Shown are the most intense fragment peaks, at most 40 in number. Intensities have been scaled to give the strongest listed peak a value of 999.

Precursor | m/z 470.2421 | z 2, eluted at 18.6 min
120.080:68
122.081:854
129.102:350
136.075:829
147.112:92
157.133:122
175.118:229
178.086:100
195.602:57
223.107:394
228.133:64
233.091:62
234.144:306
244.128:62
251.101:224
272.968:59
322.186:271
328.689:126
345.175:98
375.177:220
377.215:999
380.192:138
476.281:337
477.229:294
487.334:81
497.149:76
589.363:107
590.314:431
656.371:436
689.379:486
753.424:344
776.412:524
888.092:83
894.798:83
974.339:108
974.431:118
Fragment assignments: y1-18 at 129.102 | immonium Y at 136.075 | y1 at 147.112 | a2 at 223.107 | int. LN at 228.133 | b2-18 at 233.091 | y2 at 234.144 | b2 at 251.101 | y3-18 at 345.175 | y4 at 477.229 | y5 at 590.314 | y6 at 689.379 | y7 at 776.412
Match: YSVLNESK (99%)
Modifications: none; Chemical formula: C41H66N10O15; Calculated monoisotopic mass: 938.4709 Da; Precursor error: -1.3 ppm; Share of listed intensity explained: 45%; Cleavages seen: 6 of 7; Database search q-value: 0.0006; Observed mass: 938.470 Da; Stretches of unproven order: N5-E6

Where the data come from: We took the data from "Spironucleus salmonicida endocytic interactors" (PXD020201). The biological source of the sample is Spironucleus salmonicida. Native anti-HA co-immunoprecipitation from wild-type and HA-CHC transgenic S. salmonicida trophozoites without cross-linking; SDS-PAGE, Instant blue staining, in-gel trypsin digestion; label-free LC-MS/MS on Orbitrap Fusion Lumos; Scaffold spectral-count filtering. Sample conditions: extract: native anti-HA co-immunoprecipitation eluate. Enzyme: trypsin. Instrument = Orbitrap Fusion Lumos.